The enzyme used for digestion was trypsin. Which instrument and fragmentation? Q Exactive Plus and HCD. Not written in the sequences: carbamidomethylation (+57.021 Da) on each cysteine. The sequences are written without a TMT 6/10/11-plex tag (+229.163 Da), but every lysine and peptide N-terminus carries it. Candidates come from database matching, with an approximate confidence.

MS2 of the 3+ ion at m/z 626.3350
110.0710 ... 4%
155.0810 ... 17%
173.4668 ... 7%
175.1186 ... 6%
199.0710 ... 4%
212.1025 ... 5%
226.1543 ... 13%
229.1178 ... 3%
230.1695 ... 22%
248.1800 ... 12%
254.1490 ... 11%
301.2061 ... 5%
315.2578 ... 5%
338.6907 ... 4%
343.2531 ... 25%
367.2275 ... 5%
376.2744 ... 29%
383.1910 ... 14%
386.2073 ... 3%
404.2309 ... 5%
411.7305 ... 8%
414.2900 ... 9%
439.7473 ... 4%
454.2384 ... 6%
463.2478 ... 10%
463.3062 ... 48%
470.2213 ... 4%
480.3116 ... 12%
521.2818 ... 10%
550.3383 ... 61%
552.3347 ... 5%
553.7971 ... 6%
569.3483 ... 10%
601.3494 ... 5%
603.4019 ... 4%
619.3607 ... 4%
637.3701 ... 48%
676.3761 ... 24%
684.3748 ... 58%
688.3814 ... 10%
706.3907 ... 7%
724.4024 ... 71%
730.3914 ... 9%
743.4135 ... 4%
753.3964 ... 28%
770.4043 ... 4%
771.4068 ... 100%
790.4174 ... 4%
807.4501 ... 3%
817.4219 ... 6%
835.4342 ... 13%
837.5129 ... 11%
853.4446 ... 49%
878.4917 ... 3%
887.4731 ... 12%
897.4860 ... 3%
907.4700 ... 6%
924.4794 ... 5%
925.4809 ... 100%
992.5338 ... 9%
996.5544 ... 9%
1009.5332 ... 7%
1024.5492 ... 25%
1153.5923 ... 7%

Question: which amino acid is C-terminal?
Lysine, K.

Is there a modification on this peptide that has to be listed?
No, none to report.

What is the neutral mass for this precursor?
Take the m/z, subtract 1.00728, multiply what remains by 3, and you get 1875.983 Da.

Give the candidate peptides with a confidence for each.
LPEDSPGVESSSSK (confidence 0.99)

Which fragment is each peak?
- y1, 376.2744
- y2, 463.3062
- y3, 550.3383
- y4, 637.3701
- y5, 724.4024
- y6, 853.4446
- y8, 1009.5332
- y9^2, 553.7971
- b1, 343.2531
- b3, 569.3483
- b4, 684.3748
- b5, 771.4068
- b7, 925.4809
- b8, 1024.5492
- b9, 1153.5923
- y4-18, 619.3607
- y5-18, 706.3907
- y6-18, 835.4342
- b5-18, 753.3964
- b7-18, 907.4700
- a1, 315.2578
- a5, 743.4135
- a7, 897.4860
- a8, 996.5544
- int. PG, 155.0810
- int. VE, 229.1178
- int. PGV, 254.1490
- int. PGVE, 383.1910
- int. PGVES, 470.2213
- intact tag, 230.1695

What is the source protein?
Magnesium-dependent phosphatase-like protein (CTHT_0037470, G0S7Y7, Chaetomium thermophilum), residues 115 to 128.

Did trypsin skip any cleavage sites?
No site was missed.